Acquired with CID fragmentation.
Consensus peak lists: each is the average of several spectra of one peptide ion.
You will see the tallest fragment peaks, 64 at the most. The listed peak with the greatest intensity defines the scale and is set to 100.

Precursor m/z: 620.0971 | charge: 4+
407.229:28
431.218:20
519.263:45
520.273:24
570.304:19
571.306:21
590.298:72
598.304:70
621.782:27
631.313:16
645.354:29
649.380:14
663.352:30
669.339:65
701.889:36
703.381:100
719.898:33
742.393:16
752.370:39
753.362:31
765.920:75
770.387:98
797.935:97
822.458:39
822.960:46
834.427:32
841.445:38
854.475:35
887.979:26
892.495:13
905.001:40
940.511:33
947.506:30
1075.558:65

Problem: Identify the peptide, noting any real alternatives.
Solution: RIC(cam)PAATLGVLHIQLMLANMVR (prob. 0.99)

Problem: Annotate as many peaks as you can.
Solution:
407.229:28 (GVLH internal)
431.218:20 (n/a)
519.263:45 (y4)
520.273:24 (y4+i)
570.304:19 (a5)
571.306:21 (n/a)
590.298:72 (y5)
598.304:70 (b5)
621.782:27 (n/a)
631.313:16 (n/a)
645.354:29 (b12(2+))
649.380:14 (n/a)
663.352:30 (y11(2+))
669.339:65 (b6)
701.889:36 (b13(2+))
703.381:100 (y6)
719.898:33 (y12(2+))
742.393:16 (a7)
752.370:39 (b7-18)
753.362:31 (b7-17)
765.920:75 (b14(2+))
770.387:98 (b7)
797.935:97 (y14(2+))
822.458:39 (b15(2+))
822.960:46 (b15(2+)+i)
834.427:32 (y7)
841.445:38 (n/a)
854.475:35 (y15(2+))
887.979:26 (b16(2+))
892.495:13 (n/a)
905.001:40 (y16(2+))
940.511:33 (n/a)
947.506:30 (y8)
1075.558:65 (y9)

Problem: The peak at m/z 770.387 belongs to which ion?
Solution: m/z 770.387 corresponds to b7, i.e. the first 7 residues (RICPAAT), charge 1+.